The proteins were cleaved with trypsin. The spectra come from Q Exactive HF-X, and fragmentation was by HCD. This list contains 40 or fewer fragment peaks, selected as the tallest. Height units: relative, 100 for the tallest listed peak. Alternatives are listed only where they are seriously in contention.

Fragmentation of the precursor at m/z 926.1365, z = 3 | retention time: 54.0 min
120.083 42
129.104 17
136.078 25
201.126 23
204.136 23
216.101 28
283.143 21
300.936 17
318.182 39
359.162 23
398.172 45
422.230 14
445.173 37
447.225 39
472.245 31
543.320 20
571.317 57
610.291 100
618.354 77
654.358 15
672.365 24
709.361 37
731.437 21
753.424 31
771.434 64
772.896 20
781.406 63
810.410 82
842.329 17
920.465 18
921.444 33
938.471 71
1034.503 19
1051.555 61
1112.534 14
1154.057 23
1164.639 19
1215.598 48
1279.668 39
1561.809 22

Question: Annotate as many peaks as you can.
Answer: y2 +GK 204.136, y3 +N 318.182, y4 +E 447.225, y5 +Y 610.291, y6 +V 709.361, y7 +T 810.410, y8 +Q 938.471, y9 +L 1051.555, y10 +L 1164.639, y11 +D 1279.668, y14 +PGQ 1561.809, y14^2+ 781.406, b3 +DKD 359.162, b4 +I 472.245, b5 +V 571.317, b6 +T 672.365, b7 +V 771.434, b11 1215.598, y1-H2O 129.104, y8-NH3 921.444, y14-NH3^2+ 772.896, b6-H2O 654.358, b7-H2O 753.424, a5 543.320, precursor-NH3^3+ 920.465, int(VT) 201.126, int(SQ) 216.101, int(PGQ) 283.143, int(DPGQ) 398.172, int(SQND) 445.173, immonium Y 136.078

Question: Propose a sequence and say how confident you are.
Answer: DKDIVTVSQNDPGQDLLQTVYENGK
P(correct): 0.99
Could also be: none found

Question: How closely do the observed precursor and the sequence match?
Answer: Since the calculated m/z is 926.1260, the error works out to +11.3 ppm.

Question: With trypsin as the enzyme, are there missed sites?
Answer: After K2; 1 in total.

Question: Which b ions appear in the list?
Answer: b3, b4, b5, b6, b7 and b11.

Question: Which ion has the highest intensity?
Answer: Assignment for m/z 610.291: y5, i.e. the last 5 residues (YENGK), charge 1+.